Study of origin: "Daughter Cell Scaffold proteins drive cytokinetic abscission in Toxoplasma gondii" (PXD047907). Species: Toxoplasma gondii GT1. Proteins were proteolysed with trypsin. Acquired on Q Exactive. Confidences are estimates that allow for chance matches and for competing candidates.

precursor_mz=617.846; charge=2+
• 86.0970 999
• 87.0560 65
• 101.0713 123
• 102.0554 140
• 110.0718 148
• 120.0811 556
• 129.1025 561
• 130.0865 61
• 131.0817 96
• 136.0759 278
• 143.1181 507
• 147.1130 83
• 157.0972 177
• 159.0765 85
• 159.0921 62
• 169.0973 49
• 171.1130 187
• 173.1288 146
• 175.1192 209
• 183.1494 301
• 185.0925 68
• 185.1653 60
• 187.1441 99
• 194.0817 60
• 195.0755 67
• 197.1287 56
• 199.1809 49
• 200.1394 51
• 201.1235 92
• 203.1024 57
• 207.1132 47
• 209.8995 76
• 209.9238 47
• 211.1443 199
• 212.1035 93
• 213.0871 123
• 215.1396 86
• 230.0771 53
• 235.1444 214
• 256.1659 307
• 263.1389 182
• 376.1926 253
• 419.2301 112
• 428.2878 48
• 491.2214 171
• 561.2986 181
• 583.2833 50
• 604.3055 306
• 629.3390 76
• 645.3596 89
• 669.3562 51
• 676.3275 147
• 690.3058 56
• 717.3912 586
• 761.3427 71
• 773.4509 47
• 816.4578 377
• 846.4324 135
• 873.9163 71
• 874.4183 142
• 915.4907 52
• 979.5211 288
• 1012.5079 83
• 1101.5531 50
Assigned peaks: 175.1192 [y1 +R] | 376.1926 [y3 +SN] | 491.2214 [y4 +D] | 604.3055 [y5 +I] | 717.3912 [y6 +I] | 816.4578 [y7 +V] | 979.5211 [y8 +Y] | 157.0972 [b2 +GV] | 256.1659 [b3 +V] | 419.2301 [b4 +Y] | 129.1025 [a2] | 235.1444 [int(VY-CO)] | 263.1389 [int(VY)] | 86.0970 [imm(L/I)] | 87.0560 [imm(N)] | 136.0759 [imm(Y)]
Hits:
1. GVVYVIIDSNR (99%)
PTMs: none; Explained intensity: 49%; Bonds covered: 8 of 10; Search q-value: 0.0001; Source protein: Glutaredoxin domain-containing protein (TGGT1_265510, A0A125YFS2); Position in protein: 105-115; Precursor neutral mass: 1233.677 Da